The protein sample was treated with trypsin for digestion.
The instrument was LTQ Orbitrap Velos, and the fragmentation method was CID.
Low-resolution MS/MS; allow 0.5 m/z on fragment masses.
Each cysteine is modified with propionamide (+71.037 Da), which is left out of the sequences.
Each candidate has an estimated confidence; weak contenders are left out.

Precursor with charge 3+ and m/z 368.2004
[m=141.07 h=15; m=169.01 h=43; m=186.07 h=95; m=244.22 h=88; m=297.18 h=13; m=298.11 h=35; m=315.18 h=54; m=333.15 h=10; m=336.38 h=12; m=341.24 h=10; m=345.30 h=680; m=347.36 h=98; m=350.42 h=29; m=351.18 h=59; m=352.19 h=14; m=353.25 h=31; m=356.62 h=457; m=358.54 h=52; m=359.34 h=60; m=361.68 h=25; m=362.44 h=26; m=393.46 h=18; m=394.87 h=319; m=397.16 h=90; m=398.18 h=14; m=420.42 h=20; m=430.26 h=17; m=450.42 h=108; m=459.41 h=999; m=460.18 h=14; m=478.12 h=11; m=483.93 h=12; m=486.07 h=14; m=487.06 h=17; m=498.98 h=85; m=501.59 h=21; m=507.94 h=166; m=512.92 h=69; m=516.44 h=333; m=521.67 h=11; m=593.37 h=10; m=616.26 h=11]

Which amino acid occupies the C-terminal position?
Lysine, written K.

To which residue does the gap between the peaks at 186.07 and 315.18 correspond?
gap=129.11; residue=glutamate (E); residue mass=129.04

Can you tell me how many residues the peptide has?
Number of residues: 10.

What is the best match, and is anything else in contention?
ANEVSDAIRK
ID confidence: high

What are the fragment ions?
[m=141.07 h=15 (?); m=169.01 h=43 (b2-NH3); m=186.07 h=95 (b2); m=244.22 h=88 (y4^2); m=297.18 h=13 (?); m=298.11 h=35 (b3-NH3); m=315.18 h=54 (b3); m=333.15 h=10 (?); m=336.38 h=12 (?); m=341.24 h=10 (?); m=345.30 h=680 (y6^2); m=347.36 h=98 (?); m=350.42 h=29 (?); m=351.18 h=59 (?); m=352.19 h=14 (?); m=353.25 h=31 (?); m=356.62 h=457 (?); m=358.54 h=52 (?); m=359.34 h=60 (?); m=361.68 h=25 (?); m=362.44 h=26 (precursor-H2O^3); m=393.46 h=18 (?); m=394.87 h=319 (y7^2); m=397.16 h=90 (b4-NH3); m=398.18 h=14 (b4-NH3 M+1); m=420.42 h=20 (?); m=430.26 h=17 (?); m=450.42 h=108 (y8-H2O^2); m=459.41 h=999 (y8^2); m=460.18 h=14 (?); m=478.12 h=11 (?); m=483.93 h=12 (?); m=486.07 h=14 (?); m=487.06 h=17 (?); m=498.98 h=85 (?); m=501.59 h=21 (?); m=507.94 h=166 (?); m=512.92 h=69 (?); m=516.44 h=333 (y9^2); m=521.67 h=11 (?); m=593.37 h=10 (?); m=616.26 h=11 (?)]